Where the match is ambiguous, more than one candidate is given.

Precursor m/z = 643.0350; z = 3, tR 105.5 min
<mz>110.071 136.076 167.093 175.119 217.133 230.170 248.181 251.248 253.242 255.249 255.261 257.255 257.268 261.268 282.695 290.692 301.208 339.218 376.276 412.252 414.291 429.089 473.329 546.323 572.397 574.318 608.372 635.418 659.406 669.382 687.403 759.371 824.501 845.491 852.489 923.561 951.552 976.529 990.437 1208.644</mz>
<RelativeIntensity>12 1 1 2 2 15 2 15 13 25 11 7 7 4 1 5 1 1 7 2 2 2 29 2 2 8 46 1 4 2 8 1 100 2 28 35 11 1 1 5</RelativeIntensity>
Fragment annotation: 376.28 is y1 +K[+229.1629]; 473.33 is y2 +P; 572.40 is y3 +V; 845.49 is y6 +GSE; 976.53 is y7 +M; 301.21 is b1 +[+229.1629]-A; 414.29 is b2 +L; 608.37 is b3 +H[+57.0215]; 852.49 is b5 +PF; 951.55 is b6 +V; 1208.64 is b9-H2O; 824.50 is a5; 923.56 is a6; 110.07 is imm H; 230.17 is tag ion
ID: [+229.1629]-ALH[+57.0215]PFVMGSEVPK[+229.1629]
Confidence: fairly confident, 90%
Modifications: a TMT 6/10/11-plex tag on the N-terminus, carbamidomethylation on H3 and a TMT 6/10/11-plex tag on K13; Molecular formula: C83[13C]8H145N19[15N]2O22S; Calculated monoisotopic mass: 1926.0803 Da; Mass error: +1.5 ppm; Explained intensity: 70%; Backbone bonds with an ion: 9 of 12; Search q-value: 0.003; Species: Cyprinodon variegatus; Measured neutral mass: 1926.083 Da; Order not fixed by the main ion series: P4-F5, G8-E10

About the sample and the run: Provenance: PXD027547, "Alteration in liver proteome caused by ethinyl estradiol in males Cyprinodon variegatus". Sample: Cyprinodon variegatus. Digested with trypsin. Mass spectrometer: LTQ Orbitrap Elite.